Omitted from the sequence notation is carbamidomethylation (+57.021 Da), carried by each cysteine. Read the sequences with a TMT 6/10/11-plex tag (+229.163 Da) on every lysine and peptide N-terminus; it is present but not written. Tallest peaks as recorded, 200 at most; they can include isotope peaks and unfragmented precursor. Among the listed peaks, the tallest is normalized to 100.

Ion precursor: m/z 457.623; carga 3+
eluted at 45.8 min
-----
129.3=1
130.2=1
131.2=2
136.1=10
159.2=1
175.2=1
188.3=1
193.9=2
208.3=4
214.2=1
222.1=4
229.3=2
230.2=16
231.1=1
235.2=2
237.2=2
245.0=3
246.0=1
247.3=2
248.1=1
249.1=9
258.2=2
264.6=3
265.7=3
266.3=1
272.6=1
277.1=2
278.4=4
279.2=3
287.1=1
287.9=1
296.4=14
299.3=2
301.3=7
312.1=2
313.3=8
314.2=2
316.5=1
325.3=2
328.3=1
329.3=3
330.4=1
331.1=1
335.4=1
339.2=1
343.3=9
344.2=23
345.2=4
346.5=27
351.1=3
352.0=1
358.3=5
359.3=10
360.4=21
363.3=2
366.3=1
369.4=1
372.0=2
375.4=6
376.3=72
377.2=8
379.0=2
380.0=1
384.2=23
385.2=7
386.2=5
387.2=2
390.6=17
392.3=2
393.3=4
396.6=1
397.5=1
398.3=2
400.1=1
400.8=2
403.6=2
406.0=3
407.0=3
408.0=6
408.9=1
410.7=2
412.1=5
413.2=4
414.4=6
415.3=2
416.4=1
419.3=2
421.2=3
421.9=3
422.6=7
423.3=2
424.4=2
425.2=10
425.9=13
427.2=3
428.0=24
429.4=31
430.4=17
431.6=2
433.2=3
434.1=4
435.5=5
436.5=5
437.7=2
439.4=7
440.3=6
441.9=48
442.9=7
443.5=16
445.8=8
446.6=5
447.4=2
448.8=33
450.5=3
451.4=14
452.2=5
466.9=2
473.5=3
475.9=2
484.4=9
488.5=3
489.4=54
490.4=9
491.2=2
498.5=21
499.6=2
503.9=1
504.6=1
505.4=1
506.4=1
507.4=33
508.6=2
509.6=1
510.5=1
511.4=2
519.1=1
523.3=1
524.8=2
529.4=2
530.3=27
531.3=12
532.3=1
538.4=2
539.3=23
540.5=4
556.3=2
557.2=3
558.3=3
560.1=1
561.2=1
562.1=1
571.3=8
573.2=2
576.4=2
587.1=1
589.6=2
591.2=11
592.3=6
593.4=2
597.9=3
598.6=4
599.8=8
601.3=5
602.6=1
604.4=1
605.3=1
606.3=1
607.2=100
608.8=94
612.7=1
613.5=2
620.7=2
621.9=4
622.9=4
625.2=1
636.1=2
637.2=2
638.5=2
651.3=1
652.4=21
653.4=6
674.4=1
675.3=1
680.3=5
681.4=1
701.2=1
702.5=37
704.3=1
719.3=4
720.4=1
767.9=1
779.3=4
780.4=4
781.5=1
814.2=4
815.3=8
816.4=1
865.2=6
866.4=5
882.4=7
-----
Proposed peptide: RGLYYLK (high, 99%)
Monoisotopic mass: 1369.8488 Da
Intensity explained: 24%
Order not fixed by the main ion series: R1-L3
Fragment annotation:
immonium Y	136.1
y(1)-NH3	359.3
b(4)²⁺	360.4
y(1)	376.3
y(1)+i	377.2
b(2)-H2O	425.2
b(5)²⁺	441.9
y(2)	489.4
y(2)+i	490.4
b(6)²⁺	498.5
b(3)-NH3	539.3
b(3)-NH3+i	540.5
b(3)	556.3
y(3)	652.4
y(3)+i	653.4
b(4)	719.3
b(4)+i	720.4

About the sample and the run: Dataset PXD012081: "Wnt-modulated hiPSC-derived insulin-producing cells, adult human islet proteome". The specimen is from Homo sapiens. The study tests whether modulating Wnt signalling (WNT3A, WNT4, WNT5A, WNT5B, WNT5A plus WNT5B, or the tankyrase inhibitor G007-LK) helps hiPSC-derived stage 7 insulin-producing cells mature toward adult human islets. Cells from three hiPSC lines at stages S6, S7 day 7, S7 day 14 and Wnt-modulated S7 cells, together with pooled adult human islets, were compared by TMT 11-plex global proteomics. Each LC-MS run is one basic-pH fraction of a multiplexed pool, so each run holds all conditions. Recorded for this sample: run type: fraction series; material: hiPSC-derived pancreatic endocrine cells and adult pancreatic islets (mixed in TMT pool); extract: basic pH reversed-phase peptide fraction. Digestion: trypsin. Instrument: Orbitrap Fusion; fragmentation: CID. The fragment scans are low resolution (about ±0.5 m/z).